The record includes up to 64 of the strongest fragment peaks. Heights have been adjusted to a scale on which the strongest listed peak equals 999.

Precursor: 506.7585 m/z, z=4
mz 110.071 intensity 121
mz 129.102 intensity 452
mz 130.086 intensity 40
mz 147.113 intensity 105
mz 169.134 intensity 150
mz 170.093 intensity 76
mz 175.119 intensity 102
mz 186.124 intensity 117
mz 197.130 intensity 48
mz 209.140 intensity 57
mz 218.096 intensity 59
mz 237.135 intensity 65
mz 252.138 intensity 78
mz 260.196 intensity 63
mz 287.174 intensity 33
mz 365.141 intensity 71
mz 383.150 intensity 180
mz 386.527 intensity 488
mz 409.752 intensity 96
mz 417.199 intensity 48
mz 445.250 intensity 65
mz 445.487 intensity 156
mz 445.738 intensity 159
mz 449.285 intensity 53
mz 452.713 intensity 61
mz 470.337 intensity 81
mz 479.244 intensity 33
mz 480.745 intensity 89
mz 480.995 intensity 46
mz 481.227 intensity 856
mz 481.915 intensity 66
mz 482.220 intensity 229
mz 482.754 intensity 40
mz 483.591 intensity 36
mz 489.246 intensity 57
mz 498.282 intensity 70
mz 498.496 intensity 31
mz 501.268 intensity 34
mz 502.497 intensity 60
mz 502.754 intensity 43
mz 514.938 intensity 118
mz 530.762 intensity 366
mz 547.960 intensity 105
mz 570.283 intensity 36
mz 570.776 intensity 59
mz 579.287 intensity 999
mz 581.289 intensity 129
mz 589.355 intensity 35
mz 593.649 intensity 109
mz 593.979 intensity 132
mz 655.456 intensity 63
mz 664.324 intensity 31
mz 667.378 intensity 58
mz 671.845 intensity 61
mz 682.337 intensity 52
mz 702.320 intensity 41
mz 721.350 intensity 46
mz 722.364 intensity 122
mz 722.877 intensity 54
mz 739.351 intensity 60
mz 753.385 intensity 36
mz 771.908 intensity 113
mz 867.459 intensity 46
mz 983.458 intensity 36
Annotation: immonium H 110.071; internal-PV-28 169.134; y1 175.119; internal-GK 186.124; internal-PV 197.130; internal-HV-28 209.140; a2 218.096; internal-HV 237.135; y4(2+) 252.138; internal-TGK 287.174; b3-18 365.141; b3 383.150; y12(3+) 386.527; y8(2+) 417.199; y18(4+) 445.487; y18(4+) M+1 445.738; y9(2+) 452.713; y10(2+) 481.227; y15(3+) 481.915; b4 482.220; b9(2+) 482.754; parent-17(4+) 502.497; y16(3+) 514.938; y11(2+) 530.762; y17(3+) 547.960; y12-18(2+) 570.283; y12-17(2+) 570.776; y12(2+) 579.287; b5 581.289; y18(3+) 593.649; y18(3+) M+1 593.979; b6-18 664.324; y14(2+) 671.845; b6 682.337; y6-17 702.320; b7-18 721.350; y15(2+) 722.364; b7 739.351; y16(2+) 771.908; b8 867.459
Ranking:
- NMHVVTGKPVGAGGSEGRDR, probability 0.99
Modified residues: none
Chemical formula: C82H138N30O28S
Calculated mass: 2023.0018 Da
Bond coverage: 13 of 19
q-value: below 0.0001
Order not shown by the fragments: N1-M2, G13-E16, G17-D19

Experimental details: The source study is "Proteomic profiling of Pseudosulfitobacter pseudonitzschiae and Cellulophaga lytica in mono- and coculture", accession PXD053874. Organisms in this study: Cellulophaga lytica and Pseudosulfitobacter pseudonitzschiae. Conditions of this sample: material: cells from agar colonies; medium: RMAR agar (1.2% agar). Protein cleavage by trypsin. Instrument: Orbitrap Exploris 480, HCD.